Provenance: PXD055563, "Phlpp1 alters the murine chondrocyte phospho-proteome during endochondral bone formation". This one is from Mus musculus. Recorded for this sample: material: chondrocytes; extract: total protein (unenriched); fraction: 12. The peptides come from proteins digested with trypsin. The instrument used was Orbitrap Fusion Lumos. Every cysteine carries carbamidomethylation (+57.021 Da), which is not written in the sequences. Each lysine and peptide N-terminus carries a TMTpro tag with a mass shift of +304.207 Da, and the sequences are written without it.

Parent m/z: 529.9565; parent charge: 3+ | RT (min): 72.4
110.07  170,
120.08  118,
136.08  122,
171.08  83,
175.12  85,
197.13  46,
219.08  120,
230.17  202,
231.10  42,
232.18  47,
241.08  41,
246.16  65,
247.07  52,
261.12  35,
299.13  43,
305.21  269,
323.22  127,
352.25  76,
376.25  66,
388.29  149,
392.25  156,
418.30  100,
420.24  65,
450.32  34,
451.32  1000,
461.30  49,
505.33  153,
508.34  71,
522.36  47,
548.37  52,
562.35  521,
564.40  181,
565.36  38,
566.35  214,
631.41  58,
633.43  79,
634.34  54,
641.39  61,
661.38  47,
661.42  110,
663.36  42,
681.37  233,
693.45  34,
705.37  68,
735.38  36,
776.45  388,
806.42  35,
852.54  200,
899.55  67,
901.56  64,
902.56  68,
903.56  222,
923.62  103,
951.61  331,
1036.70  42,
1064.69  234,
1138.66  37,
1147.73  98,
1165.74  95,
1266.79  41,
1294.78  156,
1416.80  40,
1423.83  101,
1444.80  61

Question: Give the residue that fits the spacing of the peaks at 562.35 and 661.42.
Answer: Between the peaks lies a gap of 99.07, matching valine (V), for which the residue mass is 99.07.

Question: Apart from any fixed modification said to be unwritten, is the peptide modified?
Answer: No modifications to list.

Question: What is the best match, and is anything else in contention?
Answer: SLGVDMDDK (99%)

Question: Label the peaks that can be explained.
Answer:
cleaved tag: 305.21
b1: 392.25
y1: 451.32
b2: 505.33
b3: 562.35
y2: 566.35
a4: 633.43
b4: 661.42
y3-H2O: 663.36
y3: 681.37
b5: 776.45

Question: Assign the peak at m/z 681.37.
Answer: Assignment for m/z 681.37: y3, i.e. the last 3 residues (DDK), charge 1+.

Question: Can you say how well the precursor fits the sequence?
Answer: That is an error of +0.4 ppm, since the calculated m/z is 529.9563.